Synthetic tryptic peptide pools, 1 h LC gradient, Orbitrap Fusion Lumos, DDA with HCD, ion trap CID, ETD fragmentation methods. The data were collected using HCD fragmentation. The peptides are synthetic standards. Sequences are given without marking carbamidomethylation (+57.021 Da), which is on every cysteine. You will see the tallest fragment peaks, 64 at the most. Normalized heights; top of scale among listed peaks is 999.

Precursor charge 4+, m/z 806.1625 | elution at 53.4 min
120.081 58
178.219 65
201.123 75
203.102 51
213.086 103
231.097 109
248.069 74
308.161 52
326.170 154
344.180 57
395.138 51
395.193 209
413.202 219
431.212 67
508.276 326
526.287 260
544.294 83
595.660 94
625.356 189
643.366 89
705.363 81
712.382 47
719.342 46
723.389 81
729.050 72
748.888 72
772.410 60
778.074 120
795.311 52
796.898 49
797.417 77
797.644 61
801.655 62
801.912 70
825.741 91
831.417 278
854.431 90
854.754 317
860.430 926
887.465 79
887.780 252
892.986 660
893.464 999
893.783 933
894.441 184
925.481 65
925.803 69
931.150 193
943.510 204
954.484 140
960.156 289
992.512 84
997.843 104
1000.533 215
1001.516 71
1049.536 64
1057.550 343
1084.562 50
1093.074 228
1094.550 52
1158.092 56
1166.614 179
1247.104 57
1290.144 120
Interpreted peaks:
- 893.464: y23+++
- 893.783: y23+++ 13C
- 860.430: y22+++
- 892.986: y15++
- 1057.550: y18++
- 960.156: y25+++
- 831.417: y21+++
- 526.287: b5-H2O
- 1093.074: y19++
- 413.202: b4-H2O
- 1000.533: y17++
- 943.510: y16++
- 931.150: y24+++
- 625.356: b6-H2O
- 1166.614: y20++
- 326.170: b3-H2O
- 778.074: y20+++
- 1290.144: y22++
- 231.097: b2
- 997.843: y26+++
- 213.086: b2-H2O
- 595.660: y15+++
- 643.366: b6
- 544.294: b5
- 723.389: y12++
- 705.363: y18+++
- 201.123: internal-LS
- 248.069: internal-SC
- 729.050: y19+++
- 801.912: precursor-NH3++++
- 431.212: b4
- 801.655: precursor-H2O++++
- 120.081: F immonium
- 344.180: b3
- 1158.092: y20-NH3++
- 203.102: a2
- 395.138: internal-SCF
- 1084.562: y19-NH3++
- 712.382: b7-H2O
Candidate sequences:
* ETLSLVSCFANNTPLEHLDLSQNLLQHK, probability 90%
Intensity explained: 75%; Termini: one end was not made by the enzyme